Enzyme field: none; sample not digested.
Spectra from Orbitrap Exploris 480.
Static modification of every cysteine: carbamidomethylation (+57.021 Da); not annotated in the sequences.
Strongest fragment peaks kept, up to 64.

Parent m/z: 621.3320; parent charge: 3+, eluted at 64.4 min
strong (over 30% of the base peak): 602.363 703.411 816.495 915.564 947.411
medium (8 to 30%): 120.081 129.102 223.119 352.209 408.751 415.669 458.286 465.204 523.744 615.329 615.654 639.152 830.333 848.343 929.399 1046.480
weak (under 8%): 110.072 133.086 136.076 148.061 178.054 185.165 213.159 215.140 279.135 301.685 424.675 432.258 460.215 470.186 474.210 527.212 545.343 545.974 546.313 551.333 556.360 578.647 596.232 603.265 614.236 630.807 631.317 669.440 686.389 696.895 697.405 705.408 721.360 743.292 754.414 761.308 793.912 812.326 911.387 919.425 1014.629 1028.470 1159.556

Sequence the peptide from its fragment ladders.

Given a precursor m/z of 621.3320 and a charge of 3+, the neutral mass equals 1860.974 Da.

Starting from water plus a proton (19.018), the y series reads from the C-terminus:
y1 148.061: +129.043 = E
y3 432.258: +284.197 = a mass that would fit K + R
y4 545.343: +113.085 = L/I
y5 602.363: +57.020 = G
y6 703.411: +101.048 = T
y7 816.495: +113.084 = L/I
y8 915.564: +99.069 = V
y9 1014.629: +99.065 = V
Subtracting the last y ion from MH+: 847.35 = a gap of unknown composition

b-ion series, N-terminus onward, starting at 1.007 (a proton):
b ion 470.186: +469.179 = a gap of unknown composition
b ion 527.212: +57.026 = G
b ion 614.236: +87.024 = S
b ion 761.308: +147.072 = F
b ion 848.343: +87.035 = S
b ion 947.411: +99.068 = V
b ion 1046.480: +99.069 = V
b ion 1159.556: +113.076 = L/I

These steps get as far as [469.179]GSFSVVLTGL[284.197]E, leaving the gaps open. L is written for L/I.

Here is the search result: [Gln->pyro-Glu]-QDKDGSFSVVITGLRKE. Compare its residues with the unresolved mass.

The gap of 469.179 is [Gln->pyro-Glu]-QDKD, calculated 469.181.
The gap of 284.197 is RK, calculated 284.196.
Total: 1860.958 Da calculated, 1860.974 Da from the precursor.

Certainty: 90%
Ion assignments: {"F immonium": 120.081, "y1": 148.061, "int(VI-CO)": 185.165, "int(VI)": 213.159, "int(IT)": 215.140, "y5(2+)": 301.685, "y6(2+)": 352.209, "y7(2+)": 408.751, "b8-H2O(2+)": 415.669, "b8(2+)": 424.675, "y3": 432.258, "y8(2+)": 458.286, "b9-H2O(2+)": 465.204, "b4": 470.186, "b9(2+)": 474.210, "b10(2+)": 523.744, "b5": 527.212, "y4": 545.343, "y15(3+)": 545.974, "y15(3+) iso1": 546.313, "y10(2+)": 551.333, "b6-H2O": 596.232, "y5": 602.363, "b6": 614.236, "p-H2O(3+)": 615.329, "p-NH3(3+)": 615.654, "b12(2+)": 630.807, "y6-NH3": 686.389, "y13(2+)": 696.895, "y6": 703.411, "y14(2+)": 754.414, "b7": 761.308, "b15(2+)": 793.912, "y7": 816.495, "b8-H2O": 830.333, "b8": 848.343, "y8": 915.564, "b9-H2O": 929.399, "b9": 947.411, "y9": 1014.629, "b10-H2O": 1028.470, "b10": 1046.480, "b11": 1159.556}